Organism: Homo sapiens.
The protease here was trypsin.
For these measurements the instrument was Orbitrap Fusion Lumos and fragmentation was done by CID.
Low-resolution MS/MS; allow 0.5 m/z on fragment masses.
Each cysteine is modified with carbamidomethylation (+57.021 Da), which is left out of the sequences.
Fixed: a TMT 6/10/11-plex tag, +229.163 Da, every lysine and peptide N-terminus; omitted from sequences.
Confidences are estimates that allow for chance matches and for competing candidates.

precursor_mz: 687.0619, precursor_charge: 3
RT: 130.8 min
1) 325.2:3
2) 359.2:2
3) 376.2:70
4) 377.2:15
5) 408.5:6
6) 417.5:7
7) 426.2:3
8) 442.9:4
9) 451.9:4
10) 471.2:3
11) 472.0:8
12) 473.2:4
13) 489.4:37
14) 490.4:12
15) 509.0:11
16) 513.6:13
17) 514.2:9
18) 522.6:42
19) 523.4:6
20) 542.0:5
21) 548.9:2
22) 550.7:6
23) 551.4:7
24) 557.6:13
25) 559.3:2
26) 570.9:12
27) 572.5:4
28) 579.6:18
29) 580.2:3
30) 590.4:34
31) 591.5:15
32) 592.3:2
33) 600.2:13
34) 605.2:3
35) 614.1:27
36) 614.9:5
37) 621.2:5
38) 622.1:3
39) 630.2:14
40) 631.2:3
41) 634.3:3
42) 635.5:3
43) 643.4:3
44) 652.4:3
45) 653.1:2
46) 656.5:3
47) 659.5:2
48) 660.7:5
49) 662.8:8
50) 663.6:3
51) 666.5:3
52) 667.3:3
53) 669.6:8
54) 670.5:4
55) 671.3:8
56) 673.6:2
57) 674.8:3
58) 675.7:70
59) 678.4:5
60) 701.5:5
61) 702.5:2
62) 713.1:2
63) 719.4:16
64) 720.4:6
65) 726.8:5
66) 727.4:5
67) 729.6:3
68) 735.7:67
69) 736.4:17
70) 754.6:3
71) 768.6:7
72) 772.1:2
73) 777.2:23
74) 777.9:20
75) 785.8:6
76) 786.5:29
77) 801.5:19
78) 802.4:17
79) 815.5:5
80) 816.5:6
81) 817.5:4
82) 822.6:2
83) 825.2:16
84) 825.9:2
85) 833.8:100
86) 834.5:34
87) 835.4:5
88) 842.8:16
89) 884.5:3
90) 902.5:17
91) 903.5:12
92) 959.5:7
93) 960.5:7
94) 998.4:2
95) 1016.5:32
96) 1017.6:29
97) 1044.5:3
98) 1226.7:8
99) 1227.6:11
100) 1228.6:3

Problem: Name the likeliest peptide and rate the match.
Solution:
1. EISEITGGPINETLK: 0.99

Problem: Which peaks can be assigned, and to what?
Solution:
* 376.2 = y1+
* 377.2 = y1+ isotope
* 489.4 = y2+
* 490.4 = y2+ isotope
* 509.0 = b8++
* 522.6 = y7++
* 557.6 = b9++
* 559.3 = b3+
* 579.6 = y9++
* 590.4 = y3+
* 591.5 = y3+ isotope
* 614.1 = b10++
* 630.2 = y10++
* 701.5 = y4-H2O+
* 719.4 = y4+
* 720.4 = y4+ isotope
* 735.7 = b12++
* 777.2 = b13-H2O++
* 801.5 = b5+
* 815.5 = y5-H2O+
* 884.5 = b6-H2O+
* 902.5 = b6+
* 903.5 = b6+ isotope
* 959.5 = b7+
* 1016.5 = b8+
* 1226.7 = b10+

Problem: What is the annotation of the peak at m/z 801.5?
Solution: The peak at m/z 801.5 is assigned to b5+, which represents the first 5 residues (EISEI), charge 1+.

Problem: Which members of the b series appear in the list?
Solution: b3, b5, b6, b7, b8, b9, b10 and b12.

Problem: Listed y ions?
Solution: y1, y2, y3, y4, y7, y9 and y10.